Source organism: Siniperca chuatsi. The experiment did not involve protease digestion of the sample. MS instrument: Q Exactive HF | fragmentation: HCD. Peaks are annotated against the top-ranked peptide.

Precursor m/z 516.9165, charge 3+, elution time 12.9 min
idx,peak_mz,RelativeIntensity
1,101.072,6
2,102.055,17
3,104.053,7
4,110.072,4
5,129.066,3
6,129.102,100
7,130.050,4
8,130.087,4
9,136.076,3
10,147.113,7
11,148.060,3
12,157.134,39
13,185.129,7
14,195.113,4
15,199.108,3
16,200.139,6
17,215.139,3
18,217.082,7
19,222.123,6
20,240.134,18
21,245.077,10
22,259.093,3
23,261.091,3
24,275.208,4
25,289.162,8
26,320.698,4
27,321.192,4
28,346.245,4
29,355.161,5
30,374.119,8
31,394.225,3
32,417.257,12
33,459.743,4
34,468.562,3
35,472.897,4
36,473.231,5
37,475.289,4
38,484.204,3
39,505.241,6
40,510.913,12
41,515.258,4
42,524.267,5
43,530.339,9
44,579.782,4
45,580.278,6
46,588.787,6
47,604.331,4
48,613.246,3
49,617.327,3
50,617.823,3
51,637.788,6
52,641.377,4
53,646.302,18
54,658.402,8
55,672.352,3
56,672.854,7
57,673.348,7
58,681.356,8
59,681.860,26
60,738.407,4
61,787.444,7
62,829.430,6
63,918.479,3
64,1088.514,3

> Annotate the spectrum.
240.13,b2-H2O
646.30,y10^2
102.06,a1
417.26,y3
510.91,precursor-H2O^3
530.34,y4
374.12,internal-DEE
658.40,y5
289.16,y2
104.05,immonium M
787.44,y6
588.79,y9^2
580.28,y9-NH3^2
101.07,immonium Q
637.79,y10-NH3^2
355.16,b3-H2O
524.27,y8^2
459.74,y7^2
515.26,y8-H2O^2
579.78,y9-H2O^2
321.19,y5-NH3^2
641.38,y5-NH3
613.25,b5-H2O
394.23,y6^2
918.48,y7
484.20,b4-H2O

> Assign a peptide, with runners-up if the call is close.
EKDEEMEQIKRN (0.99)